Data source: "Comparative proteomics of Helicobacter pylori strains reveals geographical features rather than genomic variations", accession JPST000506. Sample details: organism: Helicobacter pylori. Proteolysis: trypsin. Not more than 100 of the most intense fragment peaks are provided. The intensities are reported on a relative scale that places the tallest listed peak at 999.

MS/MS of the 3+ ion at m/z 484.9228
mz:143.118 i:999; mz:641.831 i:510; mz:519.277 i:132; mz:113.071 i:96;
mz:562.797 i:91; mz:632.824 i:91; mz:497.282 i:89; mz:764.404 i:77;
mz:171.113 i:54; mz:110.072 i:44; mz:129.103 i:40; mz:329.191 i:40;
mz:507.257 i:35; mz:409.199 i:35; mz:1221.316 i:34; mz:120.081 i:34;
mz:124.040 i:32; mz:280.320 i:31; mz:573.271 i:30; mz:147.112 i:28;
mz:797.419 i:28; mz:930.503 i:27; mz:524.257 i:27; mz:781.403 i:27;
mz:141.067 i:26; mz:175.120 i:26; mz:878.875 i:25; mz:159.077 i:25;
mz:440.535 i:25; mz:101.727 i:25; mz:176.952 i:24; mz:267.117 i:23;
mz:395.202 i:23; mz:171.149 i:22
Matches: {"GIGTSPTGREPAPGR": "90%"}
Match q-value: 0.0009
Precursor neutral mass: 1451.747 Da
Order taken from the database: G1-I2, G3-S5, P6-E10, P11-A12, P13-G14
Peaks accounted for: 175.120 (y1); 329.191 (y3); 497.282 (y5); 519.277 (y10^2+); 641.831 (y13^2+); 171.113 (b2); 562.797 (b12^2+); 764.404 (y7-H2O); 632.824 (y13-H2O^2+); 143.118 (a2); 141.067 (internal GT-H2O); 159.077 (internal GT)